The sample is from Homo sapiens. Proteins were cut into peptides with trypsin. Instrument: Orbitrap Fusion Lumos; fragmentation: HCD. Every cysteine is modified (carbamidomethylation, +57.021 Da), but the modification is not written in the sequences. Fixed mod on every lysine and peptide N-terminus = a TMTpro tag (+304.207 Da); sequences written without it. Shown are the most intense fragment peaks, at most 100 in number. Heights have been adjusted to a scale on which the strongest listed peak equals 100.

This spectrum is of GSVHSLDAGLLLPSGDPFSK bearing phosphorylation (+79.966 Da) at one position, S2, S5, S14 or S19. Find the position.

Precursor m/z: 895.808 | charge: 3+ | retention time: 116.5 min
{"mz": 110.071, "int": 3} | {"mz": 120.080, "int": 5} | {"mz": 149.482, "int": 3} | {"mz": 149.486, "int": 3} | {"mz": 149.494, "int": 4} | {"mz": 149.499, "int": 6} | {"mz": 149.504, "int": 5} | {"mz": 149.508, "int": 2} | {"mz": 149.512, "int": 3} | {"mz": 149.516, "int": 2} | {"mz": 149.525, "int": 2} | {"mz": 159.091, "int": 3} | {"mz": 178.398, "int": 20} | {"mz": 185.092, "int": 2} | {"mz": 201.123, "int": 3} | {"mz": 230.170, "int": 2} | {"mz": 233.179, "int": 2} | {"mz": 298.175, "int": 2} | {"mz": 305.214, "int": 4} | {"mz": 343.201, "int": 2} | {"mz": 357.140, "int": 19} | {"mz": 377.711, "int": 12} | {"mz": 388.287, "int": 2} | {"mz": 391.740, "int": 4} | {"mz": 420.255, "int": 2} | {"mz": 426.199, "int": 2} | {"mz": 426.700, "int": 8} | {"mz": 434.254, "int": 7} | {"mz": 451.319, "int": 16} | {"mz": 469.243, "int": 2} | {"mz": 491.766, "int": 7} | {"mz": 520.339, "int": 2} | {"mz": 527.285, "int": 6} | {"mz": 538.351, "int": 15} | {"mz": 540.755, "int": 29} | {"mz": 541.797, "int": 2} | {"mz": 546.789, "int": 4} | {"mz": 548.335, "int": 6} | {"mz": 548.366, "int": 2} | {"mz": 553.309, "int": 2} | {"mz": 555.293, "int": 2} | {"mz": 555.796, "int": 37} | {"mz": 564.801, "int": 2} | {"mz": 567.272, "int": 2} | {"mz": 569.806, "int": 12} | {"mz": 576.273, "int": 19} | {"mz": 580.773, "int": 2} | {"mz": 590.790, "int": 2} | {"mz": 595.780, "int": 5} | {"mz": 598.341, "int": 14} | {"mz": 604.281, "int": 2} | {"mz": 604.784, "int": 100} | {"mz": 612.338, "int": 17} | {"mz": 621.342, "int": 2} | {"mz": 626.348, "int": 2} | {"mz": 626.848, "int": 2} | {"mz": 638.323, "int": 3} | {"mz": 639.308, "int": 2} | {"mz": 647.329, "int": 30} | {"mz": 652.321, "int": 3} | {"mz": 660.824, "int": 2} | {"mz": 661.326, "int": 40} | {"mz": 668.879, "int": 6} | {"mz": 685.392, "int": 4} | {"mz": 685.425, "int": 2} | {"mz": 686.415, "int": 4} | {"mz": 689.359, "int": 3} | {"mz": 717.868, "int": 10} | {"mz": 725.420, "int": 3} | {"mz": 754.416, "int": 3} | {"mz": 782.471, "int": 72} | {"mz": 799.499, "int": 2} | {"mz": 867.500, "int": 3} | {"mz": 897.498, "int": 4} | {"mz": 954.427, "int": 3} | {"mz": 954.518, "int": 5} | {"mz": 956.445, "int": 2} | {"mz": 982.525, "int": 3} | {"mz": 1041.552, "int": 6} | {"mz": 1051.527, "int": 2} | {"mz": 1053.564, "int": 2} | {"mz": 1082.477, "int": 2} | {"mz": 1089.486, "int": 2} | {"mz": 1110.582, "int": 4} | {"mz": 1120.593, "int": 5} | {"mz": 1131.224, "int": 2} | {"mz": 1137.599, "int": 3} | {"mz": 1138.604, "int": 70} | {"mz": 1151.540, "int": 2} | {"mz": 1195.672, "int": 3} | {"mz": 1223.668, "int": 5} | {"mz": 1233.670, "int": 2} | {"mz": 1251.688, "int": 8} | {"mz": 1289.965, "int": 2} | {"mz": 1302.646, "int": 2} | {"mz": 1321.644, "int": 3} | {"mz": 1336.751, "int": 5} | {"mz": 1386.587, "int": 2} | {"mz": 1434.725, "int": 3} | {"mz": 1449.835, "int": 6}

So it is S5: GSVHS[+79.9663]LDAGLLLPSGDPFSK. Supporting ion data: b4²⁺ at 343.201, b3 at 548.335 and b4 at 685.392. Fit: S5, not S2. Modification at S5 explains b9²⁺ at 604.784, b10²⁺ at 661.326 and y8 at 1138.604; modification at S14 does not. Localization to S5 is in line with b9²⁺ at 604.784, y4 at 782.471 and y8 at 1138.604; localization to S19 is not.

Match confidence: confident
Marked peaks: 451.32 y1, 538.35 y2, 685.43 y3, 782.47 y4, 391.74 y4²⁺, 897.50 y5, 954.52 y6, 1041.55 y7, 1138.60 y8, 569.81 y8²⁺, 1251.69 y9, 626.35 y9²⁺, 548.34 b3, 685.39 b4, 343.20 b4²⁺, 426.70 b5²⁺, 540.76 b7²⁺, 1151.54 b8, 576.27 b8²⁺, 604.78 b9²⁺, 1321.64 b10, 661.33 b10²⁺, 1434.73 b11, 717.87 b11²⁺, 1120.59 y8-H2O, 1233.67 y9-H2O, 754.42 b5-H3PO4, 377.71 b5-H3PO4²⁺, 867.50 b6-H3PO4, 434.25 b6-H3PO4²⁺, 982.53 b7-H3PO4, 491.77 b7-H3PO4²⁺, 1053.56 b8-H3PO4, 527.29 b8-H3PO4²⁺, 567.27 b8-H2O²⁺, 1110.58 b9-H3PO4, 555.80 b9-H3PO4²⁺, 595.78 b9-H2O²⁺, 1223.67 b10-H3PO4, 612.34 b10-H3PO4²⁺, 652.32 b10-H2O²⁺, 1336.75 b11-H3PO4, 668.88 b11-H3PO4²⁺, 1449.84 b12-H3PO4, 725.42 b12-H3PO4²⁺, 520.34 a3, 185.09 int PS, 298.18 int LPS, 357.14 int PSGD, 110.07 imm H, 120.08 imm F, 305.21 cleaved tag, 626.85 y9²⁺ M+1